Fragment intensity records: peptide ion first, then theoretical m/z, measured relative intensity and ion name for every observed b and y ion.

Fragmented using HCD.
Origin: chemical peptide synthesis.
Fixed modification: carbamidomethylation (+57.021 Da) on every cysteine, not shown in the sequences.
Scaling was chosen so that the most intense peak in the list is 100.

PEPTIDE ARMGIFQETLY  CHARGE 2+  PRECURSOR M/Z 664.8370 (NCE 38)
182.08/55 [y1]; 228.15/13 [b2]; 295.17/27 [y2]; 338.68/11 [b6++]; 359.19/2 [b3]
402.71/8 [b7++]; 416.21/13 [b4]; 467.23/7 [b8++]; 517.76/4 [b9++]; 529.29/100 [b5]
676.36/98 [b6]; 804.42/65 [b7]; 933.46/63 [b8]; 1034.51/44 [b9]; 1147.59/6 [b10]

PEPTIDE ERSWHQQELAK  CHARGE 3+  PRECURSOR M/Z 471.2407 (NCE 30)
147.11/30 [y1]; 218.15/15 [y2]; 286.15/2 [b2]; 331.23/7 [y3]; 348.66/15 [b5++]
358.70/2 [y6++]; 373.18/3 [b3]; 412.69/24 [b6++]; 427.23/6 [y7++]; 460.28/5 [y4]
476.72/35 [b7++]; 541.24/100 [b8++]; 559.26/11 [b4]; 563.79/2 [y9++]; 588.34/12 [y5]
597.79/34 [b9++]; 633.30/16 [b10++]; 696.32/28 [b5]; 716.39/16 [y6]; 824.38/7 [b6]
853.45/1 [y7]; 952.44/1 [b7]; 1081.48/1 [b8]

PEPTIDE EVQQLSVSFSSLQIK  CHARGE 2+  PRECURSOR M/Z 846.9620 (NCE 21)
147.11/12 [y1]; 229.12/4 [b2]; 260.20/14 [y2]; 357.18/18 [b3]; 388.26/15 [y3]
485.24/25 [b4]; 501.34/7 [y4]; 588.37/14 [y5]; 598.32/57 [b5]; 604.85/1 [y11++]
668.88/4 [y12++]; 675.40/25 [y6]; 685.35/14 [b6]; 732.91/37 [y13++]; 782.44/1 [y14++]
784.42/9 [b7]; 822.47/25 [y7]; 871.45/6 [b8]; 909.50/84 [y8]; 1008.57/29 [y9]
1018.52/2 [b9]; 1095.60/100 [y10]; 1105.55/2 [b10]; 1192.58/1 [b11]; 1208.69/28 [y11]
1305.67/1 [b12]; 1336.75/18 [y12]; 1433.73/3 [b13]; 1464.81/3 [y13]; 1546.81/3 [b14]

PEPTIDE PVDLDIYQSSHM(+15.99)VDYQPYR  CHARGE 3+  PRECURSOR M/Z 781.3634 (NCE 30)
175.12/40 [y1]; 197.13/86 [b2]; 312.16/100 [b3]; 425.24/10 [b4]; 435.24/52 [y3]
540.27/53 [b5]; 563.29/19 [y4]; 612.78/14 [y9++]; 628.30/15 [b11++]; 653.35/18 [b6]
656.29/12 [y10++]; 726.36/59 [y5]; 841.38/40 [y6]; 845.37/39 [y13++]; 901.91/24 [y14++]
940.45/44 [y7]; 959.43/36 [y15++]; 1031.50/21 [b9]; 1073.48/84 [y17++]; 1087.49/16 [y8]
1123.02/19 [y18++]; 1398.61/19 [y11]

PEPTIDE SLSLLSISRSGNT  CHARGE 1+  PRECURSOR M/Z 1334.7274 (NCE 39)
201.12/100 [b2]; 288.16/89 [b3]; 401.24/40 [b4]; 514.32/17 [b5]; 534.26/7 [y5]
601.36/9 [b6]; 621.30/8 [y6]; 734.38/7 [y7]; 957.57/15 [b9]; 1215.67/17 [b12]

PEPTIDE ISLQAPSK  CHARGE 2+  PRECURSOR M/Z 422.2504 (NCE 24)
147.11/6 [y1]; 201.12/29 [b2]; 234.14/2 [y2]; 322.19/11 [y6++]; 331.20/14 [y3]
365.71/1 [y7++]; 402.23/16 [y4]; 442.27/2 [b4]; 530.29/20 [y5]; 643.38/54 [y6]
730.41/100 [y7]

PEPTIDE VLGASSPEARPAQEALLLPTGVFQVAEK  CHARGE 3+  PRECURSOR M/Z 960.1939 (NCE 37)
147.11/12 [y1]; 213.16/51 [b2]; 270.18/63 [b3]; 341.22/16 [b4]; 347.19/30 [y3]
428.25/4 [b5]; 439.24/2 [y8++]; 446.26/28 [y4]; 515.28/6 [b6]; 538.29/16 [y10++]
574.32/17 [y5]; 594.83/2 [y11++]; 632.84/4 [b13++]; 697.36/13 [b14++]; 721.39/35 [y6]
732.88/17 [b15++]; 741.38/1 [b8]; 789.42/2 [b16++]; 820.46/7 [y7]; 877.48/23 [y8]
968.52/14 [b10]; 978.53/18 [y9]; 1065.57/3 [b11]; 1069.60/2 [y20++]; 1075.58/100 [y10]
1136.61/3 [b12]; 1188.66/14 [y11]; 1264.66/7 [b13]; 1301.75/6 [y12]; 1333.71/2 [y26++]
1393.71/7 [b14]; 1414.83/1 [y13]; 1464.74/10 [b15]; 1577.83/7 [b16]; 1690.91/4 [b17]
1804.00/4 [b18]

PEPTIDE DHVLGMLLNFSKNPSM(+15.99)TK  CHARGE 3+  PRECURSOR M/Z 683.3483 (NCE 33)
147.11/5 [y1]; 248.16/7 [y2]; 253.09/100 [b2]; 352.16/47 [b3]; 395.20/4 [y3]
411.21/2 [y7++]; 440.24/1 [b8++]; 454.73/1 [y8++]; 465.25/8 [b4]; 482.23/3 [y4]
497.26/2 [b9++]; 522.27/6 [b5]; 528.26/2 [y9++]; 579.28/25 [y5]; 585.28/5 [y10++]
641.83/4 [y11++]; 653.31/18 [b6]; 678.36/1 [b12++]; 693.32/14 [y6]; 698.37/4 [y12++]
735.38/1 [b13++]; 763.89/1 [y13++]; 766.39/20 [b7]; 792.40/7 [y14++]; 821.42/5 [y7]
848.94/11 [y15++]; 879.48/7 [b8]; 898.48/5 [y16++]; 908.45/10 [y8]; 967.01/1 [y17++]
993.52/5 [b9]; 1055.52/7 [y9]; 1140.59/1 [b10]; 1169.56/9 [y10]; 1282.65/4 [y11]
1395.73/1 [y12]

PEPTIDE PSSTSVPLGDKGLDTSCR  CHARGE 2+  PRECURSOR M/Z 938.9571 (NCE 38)
175.12/9 [y1]; 185.09/16 [b2]; 272.12/13 [b3]; 373.17/12 [b4]; 422.18/6 [y3]
460.20/9 [b5]; 523.23/58 [y4]; 554.76/4 [y10++]; 559.27/2 [b6]; 611.30/4 [y11++]
638.26/6 [y5]; 659.82/23 [y12++]; 709.36/2 [y13++]; 751.34/1 [y6]; 808.36/18 [y7]
936.46/55 [y8]; 1051.48/4 [y9]; 1108.51/17 [y10]; 1221.59/6 [y11]; 1318.64/100 [y12]
1417.71/3 [y13]; 1504.74/2 [y14]

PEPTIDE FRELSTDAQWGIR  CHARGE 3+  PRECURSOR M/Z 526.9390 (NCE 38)
175.12/32 [y1]; 288.20/7 [y2]; 304.18/9 [b2]; 317.17/2 [b5++]; 345.22/71 [y3]
425.21/1 [b7++]; 433.22/15 [b3]; 531.30/100 [y4]; 546.30/27 [b4]; 633.34/18 [b5]
659.36/30 [y5]; 716.37/9 [y12++]; 730.40/17 [y6]; 734.38/8 [b6]; 845.43/10 [y7]
849.41/88 [b7]; 920.45/14 [b8]; 1048.51/13 [b9]

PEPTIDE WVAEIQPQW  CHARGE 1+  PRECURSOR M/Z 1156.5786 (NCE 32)
205.10/3 [y1]; 286.15/41 [b2]; 333.16/23 [y2]; 357.19/27 [b3]; 430.21/100 [y3]
486.23/55 [b4]; 558.27/9 [y4]; 599.32/25 [b5]; 727.38/14 [b6]; 824.43/3 [b7]

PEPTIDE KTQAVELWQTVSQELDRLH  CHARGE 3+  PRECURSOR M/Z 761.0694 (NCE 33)
156.08/96 [y1]; 213.13/4 [y3++]; 230.15/10 [b2]; 269.16/11 [y2]; 327.19/3 [y5++]
329.18/3 [b6++]; 358.21/7 [b3]; 385.72/2 [b7++]; 391.71/3 [y6++]; 425.26/36 [y3]
429.25/10 [b4]; 455.74/4 [y7++]; 478.76/13 [b8++]; 499.26/25 [y8++]; 528.31/31 [b5]
540.29/25 [y4]; 542.79/6 [b9++]; 548.79/9 [y9++]; 593.32/12 [b10++]; 599.31/10 [y10++]
653.37/37 [y5]; 657.36/27 [b6]; 663.34/5 [y11++]; 686.37/1 [b12++]; 756.38/8 [y12++]
770.44/72 [b7]; 782.42/39 [y6]; 812.93/3 [y13++]; 877.45/4 [y14++]; 910.47/26 [y7]
926.98/3 [y15++]; 956.52/32 [b8]; 962.50/6 [y16++]; 997.51/100 [y8]; 1007.02/4 [b17++]
1026.53/3 [y17++]; 1063.57/2 [b18++]; 1077.05/4 [y18++]; 1084.58/10 [b9]; 1096.57/27 [y9]
1185.63/6 [b10]; 1197.62/27 [y10]; 1284.69/2 [b11]; 1325.68/7 [y11]